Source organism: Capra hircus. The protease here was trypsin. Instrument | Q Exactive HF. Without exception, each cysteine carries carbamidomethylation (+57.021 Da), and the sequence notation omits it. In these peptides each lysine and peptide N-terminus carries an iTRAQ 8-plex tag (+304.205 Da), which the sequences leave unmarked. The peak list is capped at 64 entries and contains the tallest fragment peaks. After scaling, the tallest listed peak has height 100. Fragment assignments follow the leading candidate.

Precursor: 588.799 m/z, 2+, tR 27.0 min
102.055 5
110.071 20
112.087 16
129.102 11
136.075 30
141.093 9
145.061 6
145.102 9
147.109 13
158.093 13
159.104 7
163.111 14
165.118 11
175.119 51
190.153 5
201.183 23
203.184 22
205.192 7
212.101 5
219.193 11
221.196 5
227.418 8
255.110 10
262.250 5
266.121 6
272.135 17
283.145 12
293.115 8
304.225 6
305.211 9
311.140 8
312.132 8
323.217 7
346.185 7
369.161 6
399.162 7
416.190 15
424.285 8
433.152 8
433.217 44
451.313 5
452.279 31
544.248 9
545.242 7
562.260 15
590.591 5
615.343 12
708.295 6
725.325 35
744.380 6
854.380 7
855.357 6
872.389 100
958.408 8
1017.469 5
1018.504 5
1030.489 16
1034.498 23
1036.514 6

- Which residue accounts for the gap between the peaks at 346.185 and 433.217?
  With a residue mass of 87.032, serine (S) matches the gap of 87.032.

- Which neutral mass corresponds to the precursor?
  1175.583 Da = 2 × (m/z − 1.00728).

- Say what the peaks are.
  175.119 y1, 346.185 y3, 433.217 y4, 562.260 y5, 725.325 y6, 452.279 b1, 615.343 b2, 744.380 b3, 158.093 y1-17, 272.135 y2-17, 416.190 y4-17, 544.248 y5-18, 545.242 y5-17, 708.295 y6-17, 424.285 a1, 102.055 imm. E, 112.087 imm. R-17, 136.075 imm. Y, 305.211 whole tag

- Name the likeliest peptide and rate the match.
  #1 FYESGNR	highly likely

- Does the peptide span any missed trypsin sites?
  None present.

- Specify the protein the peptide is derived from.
  Acyl-coenzyme A thioesterase MBLAC2 (MBLAC2, A0A452FTU0), residues 23 to 29; the same sequence is also encoded elsewhere (other genes: 1).